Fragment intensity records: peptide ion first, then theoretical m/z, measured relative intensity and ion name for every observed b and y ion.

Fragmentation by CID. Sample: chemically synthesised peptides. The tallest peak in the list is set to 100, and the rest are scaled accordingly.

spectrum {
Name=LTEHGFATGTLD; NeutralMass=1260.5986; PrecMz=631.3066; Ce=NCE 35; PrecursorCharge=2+
Mass & abundance & Annotation \\
215.139 & 6 & b2 \\
247.129 & 25 & y2 \\
348.177 & 6 & y3 \\
405.198 & 19 & y4 \\
481.241 & 6 & b4 \\
506.246 & 56 & y5 \\
508.246 & 31 & b10(2+) \\
524.241 & 19 & y10(2+) \\
538.262 & 9 & b5 \\
564.788 & 91 & b11(2+) \\
574.765 & 12 & y11(2+) \\
577.283 & 28 & y6 \\
685.330 & 31 & b6 \\
756.367 & 81 & b7 \\
781.373 & 6 & y8 \\
857.415 & 50 & b8 \\
914.437 & 12 & b9 \\
1015.484 & 100 & b10 \\
1047.474 & 6 & y10 \\
1128.568 & 3 & b11 \\
}

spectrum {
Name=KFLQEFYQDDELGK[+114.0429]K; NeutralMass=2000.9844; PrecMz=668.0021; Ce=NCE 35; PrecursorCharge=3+
Mass & abundance & Annotation \\
259.160 & 2 & b4(2+) \\
276.171 & 4 & b2 \\
280.182 & 2 & y4(2+) \\
323.682 & 2 & b5(2+) \\
344.703 & 1 & y5(2+) \\
389.251 & 25 & y2 \\
397.216 & 3 & b6(2+) \\
402.217 & 7 & y6(2+) \\
446.272 & 100 & y3 \\
459.730 & 12 & y7(2+) \\
478.747 & 6 & b7(2+) \\
517.313 & 11 & b4 \\
523.759 & 13 & y8(2+) \\
542.777 & 7 & b8(2+) \\
559.356 & 74 & y4 \\
600.290 & 9 & b9(2+) \\
605.291 & 19 & y9(2+) \\
646.356 & 29 & b5 \\
657.804 & 7 & b10(2+) \\
678.825 & 5 & y10(2+) \\
688.399 & 27 & y5 \\
722.325 & 20 & b11(2+) \\
743.346 & 16 & y11(2+) \\
778.867 & 17 & b12(2+) \\
793.424 & 66 & b6 \\
803.426 & 34 & y6 \\
807.376 & 12 & y12(2+) \\
863.918 & 10 & y13(2+) \\
918.453 & 65 & y7 \\
928.447 & 40 & b14(2+) \\
937.452 & 32 & y14(2+) \\
956.488 & 43 & b7 \\
1046.511 & 14 & y8 \\
1084.546 & 14 & b8 \\
1199.573 & 7 & b9 \\
1209.575 & 4 & y9 \\
1314.600 & 5 & b10 \\
1356.643 & 1 & y10 \\
1443.643 & 5 & b11 \\
}

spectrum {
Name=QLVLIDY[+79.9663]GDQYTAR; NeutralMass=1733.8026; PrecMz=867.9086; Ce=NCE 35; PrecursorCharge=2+
Mass & abundance & Annotation \\
341.218 & 10 & b3 \\
347.204 & 10 & y3 \\
454.302 & 8 & b4 \\
510.267 & 17 & y4 \\
567.386 & 8 & b5 \\
584.719 & 3 & y9(2+) \\
638.326 & 13 & y5 \\
641.261 & 20 & y10(2+) \\
682.413 & 5 & b6 \\
697.803 & 27 & y11(2+) \\
747.337 & 17 & y12(2+) \\
753.353 & 8 & y6 \\
803.879 & 5 & y13(2+) \\
810.374 & 33 & y7 \\
925.443 & 6 & b7 \\
982.465 & 3 & b8 \\
1053.404 & 22 & y8 \\
1097.491 & 3 & b9 \\
1168.431 & 100 & y9 \\
1225.550 & 3 & b10 \\
1281.515 & 45 & y10 \\
1388.613 & 4 & b11 \\
1394.599 & 26 & y11 \\
1489.661 & 2 & b12 \\
1493.667 & 9 & y12 \\
1560.698 & 2 & b13 \\
}

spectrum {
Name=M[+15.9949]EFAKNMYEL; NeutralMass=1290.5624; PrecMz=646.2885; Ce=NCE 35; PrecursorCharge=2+
Mass & abundance & Annotation \\
261.145 & 6 & y2 \\
277.085 & 6 & b2 \\
424.208 & 20 & y3 \\
495.191 & 10 & b4 \\
508.250 & 1 & y8(2+) \\
516.220 & 12 & b8(2+) \\
555.248 & 2 & y4 \\
572.771 & 20 & y9(2+) \\
580.741 & 100 & b9(2+) \\
623.286 & 9 & b5 \\
669.291 & 2 & y5 \\
737.329 & 6 & b6 \\
797.386 & 9 & y6 \\
868.423 & 29 & y7 \\
1015.492 & 15 & y8 \\
1031.432 & 43 & b8 \\
1160.475 & 7 & b9 \\
}

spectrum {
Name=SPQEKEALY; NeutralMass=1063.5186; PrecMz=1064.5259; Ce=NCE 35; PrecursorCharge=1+
Mass & abundance & Annotation \\
442.193 & 7 & b4 \\
570.288 & 8 & b5 \\
623.340 & 4 & y5 \\
699.331 & 15 & b6 \\
752.383 & 9 & y6 \\
770.368 & 26 & b7 \\
880.441 & 3 & y7 \\
883.452 & 100 & b8 \\
}

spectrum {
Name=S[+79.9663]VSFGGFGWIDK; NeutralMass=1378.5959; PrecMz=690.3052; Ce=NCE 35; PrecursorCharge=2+
Mass & abundance & Annotation \\
262.140 & 18 & y2 \\
267.074 & 21 & b2 \\
354.106 & 15 & b3 \\
375.224 & 33 & y3 \\
383.200 & 1 & y6(2+) \\
411.711 & 1 & y7(2+) \\
440.222 & 3 & y8(2+) \\
501.174 & 9 & b4 \\
513.756 & 4 & y9(2+) \\
557.272 & 17 & y10(2+) \\
558.196 & 9 & b5 \\
561.303 & 15 & y4 \\
606.806 & 4 & y11(2+) \\
615.217 & 5 & b6 \\
618.325 & 52 & y5 \\
762.286 & 5 & b7 \\
765.393 & 16 & y6 \\
819.307 & 2 & b8 \\
822.414 & 30 & y7 \\
879.436 & 100 & y8 \\
1005.387 & 7 & b9 \\
1026.504 & 41 & y9 \\
1113.536 & 63 & y10 \\
1118.471 & 6 & b10 \\
1233.498 & 9 & b11 \\
}

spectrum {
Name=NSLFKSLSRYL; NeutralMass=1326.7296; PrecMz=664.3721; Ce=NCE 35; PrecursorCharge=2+
Mass & abundance & Annotation \\
202.082 & 3 & b2 \\
295.165 & 3 & y2 \\
315.166 & 31 & b3 \\
433.758 & 8 & y7(2+) \\
451.266 & 7 & y3 \\
462.235 & 8 & b4 \\
507.293 & 10 & y8(2+) \\
517.293 & 13 & b9(2+) \\
538.298 & 21 & y4 \\
563.835 & 14 & y9(2+) \\
590.330 & 6 & b5 \\
598.825 & 12 & b10(2+) \\
607.351 & 31 & y10(2+) \\
651.382 & 19 & y5 \\
677.362 & 5 & b6 \\
738.414 & 100 & y6 \\
790.446 & 5 & b7 \\
866.509 & 59 & y7 \\
877.478 & 2 & b8 \\
1013.578 & 47 & y8 \\
1033.579 & 3 & b9 \\
1126.662 & 5 & y9 \\
}

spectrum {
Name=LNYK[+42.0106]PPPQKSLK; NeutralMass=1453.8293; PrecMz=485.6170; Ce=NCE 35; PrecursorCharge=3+
Mass & abundance & Annotation \\
228.134 & 11 & b2 \\
391.198 & 7 & b3 \\
399.248 & 3 & y7(2+) \\
447.774 & 61 & y8(2+) \\
532.827 & 13 & y9(2+) \\
561.303 & 5 & b4 \\
614.358 & 100 & y10(2+) \\
671.380 & 43 & y11(2+) \\
700.435 & 1 & y6 \\
894.541 & 7 & y8 \\
}

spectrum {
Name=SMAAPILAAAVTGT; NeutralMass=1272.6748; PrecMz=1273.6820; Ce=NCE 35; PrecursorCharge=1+
Mass & abundance & Annotation \\
458.207 & 2 & b5 \\
571.291 & 4 & b6 \\
684.375 & 4 & b7 \\
703.398 & 6 & y8 \\
755.412 & 13 & b8 \\
816.483 & 1 & y9 \\
826.449 & 15 & b9 \\
897.486 & 34 & b10 \\
913.535 & 8 & y10 \\
984.572 & 12 & y11 \\
996.555 & 92 & b11 \\
1055.609 & 10 & y12 \\
1097.602 & 100 & b12 \\
1154.624 & 94 & b13 \\
}

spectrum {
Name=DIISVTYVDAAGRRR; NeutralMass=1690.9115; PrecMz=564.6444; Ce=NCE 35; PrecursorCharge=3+
Mass & abundance & Annotation \\
229.118 & 9 & b2 \\
342.202 & 4 & b3 \\
343.712 & 6 & y6(2+) \\
401.226 & 1 & y7(2+) \\
429.234 & 2 & b4 \\
450.760 & 3 & y8(2+) \\
528.303 & 2 & b5 \\
532.291 & 10 & y9(2+) \\
544.343 & 1 & y4 \\
582.815 & 24 & y10(2+) \\
615.380 & 4 & y5 \\
629.350 & 1 & b6 \\
632.349 & 11 & y11(2+) \\
675.865 & 50 & y12(2+) \\
732.408 & 100 & y13(2+) \\
}

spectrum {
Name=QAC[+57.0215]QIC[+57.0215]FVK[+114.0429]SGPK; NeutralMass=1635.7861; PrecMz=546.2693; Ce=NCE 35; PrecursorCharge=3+
Mass & abundance & Annotation \\
200.103 & 4 & b2 \\
244.166 & 8 & y2 \\
301.187 & 17 & y3 \\
315.682 & 14 & y5(2+) \\
360.134 & 6 & b3 \\
365.216 & 30 & y6(2+) \\
388.219 & 37 & y4 \\
438.751 & 41 & y7(2+) \\
488.192 & 8 & b4 \\
518.766 & 100 & y8(2+) \\
575.308 & 78 & y9(2+) \\
601.276 & 8 & b5 \\
625.294 & 3 & b9(2+) \\
630.357 & 91 & y5 \\
639.337 & 48 & y10(2+) \\
668.810 & 8 & b10(2+) \\
697.321 & 4 & b11(2+) \\
719.352 & 38 & y11(2+) \\
729.425 & 36 & y6 \\
745.848 & 9 & b12(2+) \\
754.871 & 21 & y12(2+) \\
761.307 & 8 & b6 \\
876.494 & 35 & y7 \\
908.375 & 3 & b7 \\
1007.444 & 3 & b8 \\
1036.524 & 9 & y8 \\
}

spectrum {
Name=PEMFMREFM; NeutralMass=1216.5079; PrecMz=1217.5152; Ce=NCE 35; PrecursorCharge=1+
Mass & abundance & Annotation \\
358.143 & 3 & b3 \\
505.212 & 5 & b4 \\
582.270 & 3 & y4 \\
636.252 & 4 & b5 \\
713.311 & 4 & y5 \\
792.353 & 19 & b6 \\
860.379 & 11 & y6 \\
921.396 & 19 & b7 \\
991.420 & 100 & y7 \\
1068.464 & 14 & b8 \\
1120.462 & 3 & y8 \\
}